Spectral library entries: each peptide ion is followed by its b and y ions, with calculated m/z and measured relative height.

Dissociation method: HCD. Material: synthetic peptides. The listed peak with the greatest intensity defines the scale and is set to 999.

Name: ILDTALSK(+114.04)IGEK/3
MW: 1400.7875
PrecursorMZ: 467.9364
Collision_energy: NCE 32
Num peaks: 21
147.113 150 y1
227.175 170 b2
276.155 60 y2
333.177 460 y3
342.202 70 b3
388.219 40 y6²⁺
443.250 130 b4
444.761 80 y7²⁺
446.261 460 y4
480.280 60 y8²⁺
514.287 130 b5
530.803 40 y9²⁺
588.317 40 y10²⁺
627.371 40 b6
644.859 30 y11²⁺
688.399 250 y5
775.431 999 y6
888.515 549 y7
959.552 300 y8
1060.600 90 y9
1175.627 50 y10

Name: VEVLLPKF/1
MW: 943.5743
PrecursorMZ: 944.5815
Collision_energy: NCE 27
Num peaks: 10
229.118 80 b2
294.181 70 y2
328.187 320 b3
391.234 999 y3
441.271 430 b4
504.318 150 y4
554.355 180 b5
617.402 70 y5
651.408 20 b6
716.471 60 y6

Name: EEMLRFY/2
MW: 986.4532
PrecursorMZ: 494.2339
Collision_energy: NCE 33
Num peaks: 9
182.081 270 y1
259.092 150 b2
329.150 120 y2
365.191 30 y5²⁺
485.251 849 y3
598.335 929 y4
659.318 60 b5
729.375 999 y5
858.418 120 y6

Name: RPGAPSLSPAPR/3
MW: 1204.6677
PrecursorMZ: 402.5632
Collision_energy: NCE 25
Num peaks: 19
175.119 20 y1
220.634 400 y4²⁺
240.140 20 b5²⁺
254.161 20 b2
264.150 170 y5²⁺
272.172 80 y2
283.656 20 b6²⁺
340.198 50 b7²⁺
343.209 100 y3
382.220 130 b4
383.714 190 b8²⁺
412.735 10 y8²⁺
440.262 999 y4
527.294 340 y5
566.305 350 b6
640.378 30 y6
679.389 380 b7
727.410 20 y7
766.421 120 b8